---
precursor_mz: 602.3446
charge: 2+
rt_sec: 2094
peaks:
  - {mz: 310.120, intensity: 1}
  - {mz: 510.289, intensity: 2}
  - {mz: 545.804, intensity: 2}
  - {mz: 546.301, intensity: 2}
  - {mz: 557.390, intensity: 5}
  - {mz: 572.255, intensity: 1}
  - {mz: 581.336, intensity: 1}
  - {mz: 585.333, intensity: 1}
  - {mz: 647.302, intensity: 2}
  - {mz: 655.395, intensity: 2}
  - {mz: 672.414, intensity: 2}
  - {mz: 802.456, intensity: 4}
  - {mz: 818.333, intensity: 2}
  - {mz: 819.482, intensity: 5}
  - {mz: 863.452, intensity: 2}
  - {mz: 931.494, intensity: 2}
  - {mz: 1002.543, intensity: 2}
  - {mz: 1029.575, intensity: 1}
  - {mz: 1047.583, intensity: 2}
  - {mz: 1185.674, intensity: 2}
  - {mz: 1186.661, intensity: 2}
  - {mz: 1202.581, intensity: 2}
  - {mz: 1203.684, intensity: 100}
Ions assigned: 557.390 is y4 | 672.414 is y5 | 819.482 is y6 | 510.289 is y8^2+ | 545.804 is y9^2+ | 647.302 is b6 | 1029.575 is b9 | 655.395 is y5-17 | 802.456 is y6-17 | 931.494 is y7-17 | 1002.543 is y8-17 | 1203.684 is p | 546.301 is y9^2+ isotope
Proposed peptide: LAAEFDLIRR
Match confidence: 99%
Precursor error: -2.1 ppm | Bonds covered: 6 of 9 | Precursor neutral mass: 1202.675 Da

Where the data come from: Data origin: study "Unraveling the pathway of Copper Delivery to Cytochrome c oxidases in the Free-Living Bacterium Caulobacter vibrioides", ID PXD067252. Source organism: Caulobacter vibrioides NA1000. Experimental condition: strain: NA1000; material: whole cells. Proteolytic enzyme: trypsin. Recorded on timsTOF Pro.